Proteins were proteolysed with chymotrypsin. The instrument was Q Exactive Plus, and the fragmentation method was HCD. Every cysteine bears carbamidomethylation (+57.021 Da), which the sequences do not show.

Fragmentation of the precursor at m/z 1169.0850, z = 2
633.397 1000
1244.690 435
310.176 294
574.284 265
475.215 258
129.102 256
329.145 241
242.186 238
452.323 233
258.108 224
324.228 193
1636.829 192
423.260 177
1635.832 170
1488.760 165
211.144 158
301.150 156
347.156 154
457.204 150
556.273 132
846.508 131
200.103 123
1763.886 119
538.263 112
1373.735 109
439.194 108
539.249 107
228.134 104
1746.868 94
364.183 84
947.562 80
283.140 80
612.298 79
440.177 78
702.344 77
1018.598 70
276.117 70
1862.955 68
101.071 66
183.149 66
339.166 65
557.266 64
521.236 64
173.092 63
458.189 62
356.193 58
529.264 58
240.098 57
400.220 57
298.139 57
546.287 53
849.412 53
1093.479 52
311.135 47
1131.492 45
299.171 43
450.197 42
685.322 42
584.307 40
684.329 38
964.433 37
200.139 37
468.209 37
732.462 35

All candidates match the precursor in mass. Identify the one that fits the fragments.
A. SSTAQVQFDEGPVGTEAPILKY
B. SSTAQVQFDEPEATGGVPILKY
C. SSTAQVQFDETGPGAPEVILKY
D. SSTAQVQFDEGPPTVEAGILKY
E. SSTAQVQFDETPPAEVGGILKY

Answer B: SSTAQVQFDEPEATGGVPILKY.

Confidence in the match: 99%
Explained peaks: imm(Q) 101.071; TA internal 173.092; PI-28 internal 183.149; AQ internal 200.103; QV-28 internal 200.139; PI internal 211.144; QV internal 228.134; LK internal 242.186; b3-18 258.108; b3 276.117; TAQ-18 internal 283.140; PEA internal 298.139; AQV internal 299.171; TAQ internal 301.150; y2 310.176; PIL internal 324.228; b4-18 329.145; b4 347.156; QVQ internal 356.193; TAQV internal 400.220; y3 423.260; PILK internal 452.323; b5-18 457.204; b5-17 458.189; b5 475.215; a6 546.287; b6-18 556.273; b6 574.284; y5 633.397; b7-18 684.329; b7-17 685.322; b7 702.344; y6 732.462; y8 846.508; b8 849.412; y9 947.562; b9 964.433; y10 1018.598; b10 1093.479; y12 1244.690; y13 1373.735; y14 1488.760; y15 1635.832; y15 isotope 1636.829; y16-17 1746.868; y16 1763.886; y17 1862.955